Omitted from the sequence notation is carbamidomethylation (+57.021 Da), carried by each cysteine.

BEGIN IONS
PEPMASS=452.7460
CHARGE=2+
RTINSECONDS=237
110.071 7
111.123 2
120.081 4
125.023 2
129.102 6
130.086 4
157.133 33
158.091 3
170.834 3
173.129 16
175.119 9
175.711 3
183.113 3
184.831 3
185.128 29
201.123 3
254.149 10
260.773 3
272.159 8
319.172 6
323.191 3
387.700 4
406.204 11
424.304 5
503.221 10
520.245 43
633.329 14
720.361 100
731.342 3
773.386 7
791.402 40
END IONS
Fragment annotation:
mz,ion
157.133,a2+
158.091,y1-NH3+
173.129,SL-CO internal
175.119,y1+
183.113,SL-H2O internal
185.128,b2+
201.123,SL internal
254.149,b3-H2O+
272.159,b3+
319.172,y3+
406.204,y4+
503.221,y5-NH3+
520.245,y5+
633.329,y6+
720.361,y7+
773.386,y8-H2O+
791.402,y8+
Peptide candidates:
* LASLNSGSR (secure, 99%)
Modifications: none | Molecular formula: C36H65N13O14 | Calculated mass: 903.4774 Da | Precursor mass error: +0.1 ppm | Explained intensity: 87% | Backbone bonds with an ion: 7 of 8 | Neutral mass: 903.477 Da | Order not fixed by the main ion series: G7-S8

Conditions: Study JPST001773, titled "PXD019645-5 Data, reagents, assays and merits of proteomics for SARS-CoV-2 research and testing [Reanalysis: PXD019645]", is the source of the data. Proteins were subjected to digestion with trypsin. These spectra were measured on Orbitrap Fusion Lumos.